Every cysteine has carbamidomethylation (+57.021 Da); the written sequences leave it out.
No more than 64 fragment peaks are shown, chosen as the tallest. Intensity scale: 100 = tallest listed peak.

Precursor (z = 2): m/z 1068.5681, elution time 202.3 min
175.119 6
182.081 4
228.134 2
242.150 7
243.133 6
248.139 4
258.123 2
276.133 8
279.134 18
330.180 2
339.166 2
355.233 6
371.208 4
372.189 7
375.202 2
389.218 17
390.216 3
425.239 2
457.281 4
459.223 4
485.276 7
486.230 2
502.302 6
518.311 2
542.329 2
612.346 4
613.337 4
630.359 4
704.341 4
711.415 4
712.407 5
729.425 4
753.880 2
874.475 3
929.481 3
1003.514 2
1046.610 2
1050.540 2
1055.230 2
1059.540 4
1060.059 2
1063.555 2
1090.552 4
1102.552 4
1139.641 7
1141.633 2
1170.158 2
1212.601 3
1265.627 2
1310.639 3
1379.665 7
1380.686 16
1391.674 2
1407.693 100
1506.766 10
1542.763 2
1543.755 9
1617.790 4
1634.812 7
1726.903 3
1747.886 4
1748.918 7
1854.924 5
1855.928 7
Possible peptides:
1. QFLLQVPGYSENLELMVR (confidence 0.99)
Calculated mass: 2135.1085 Da; Source protein: BTB/POZ domain-containing protein KCTD14 (KCTD14, Q9BQ13); Protein positions: 137-154; Species: Homo sapiens; Measured neutral mass: 2135.122 Da; Order not shown by the fragments: Q1-F2, G8-Y9, N12-E14, L15-V17
Fragment ions:
| m/z | ion |
|---|---|
| 175.119 | y1 |
| 518.311 | y4 |
| 874.475 | y7 |
| 1003.514 | y8 |
| 1090.552 | y9 |
| 1310.639 | y11 |
| 1407.693 | y12 |
| 704.341 | y12(2+) |
| 1506.766 | y13 |
| 753.880 | y13(2+) |
| 1634.812 | y14 |
| 1747.886 | y15 |
| 276.133 | b2 |
| 389.218 | b3 |
| 502.302 | b4 |
| 630.359 | b5 |
| 729.425 | b6 |
| 1617.790 | y14-17 |
| 258.123 | b2-18 |
| 371.208 | b3-18 |
| 372.189 | b3-17 |
| 485.276 | b4-17 |
| 612.346 | b5-18 |
| 613.337 | b5-17 |
| 711.415 | b6-18 |
| 712.407 | b6-17 |
| 248.139 | a2 |
| 1059.540 | precursor-18(2+) |
| 1060.059 | precursor-17(2+) |
| 228.134 | internal QV |
| 242.150 | internal LQ |
| 243.133 | internal LE |
| 355.233 | internal LLQ |

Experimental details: Derived from Homo sapiens. Sample conditions: strain: LoVo. Digestion: trypsin. Fragmentation method: HCD.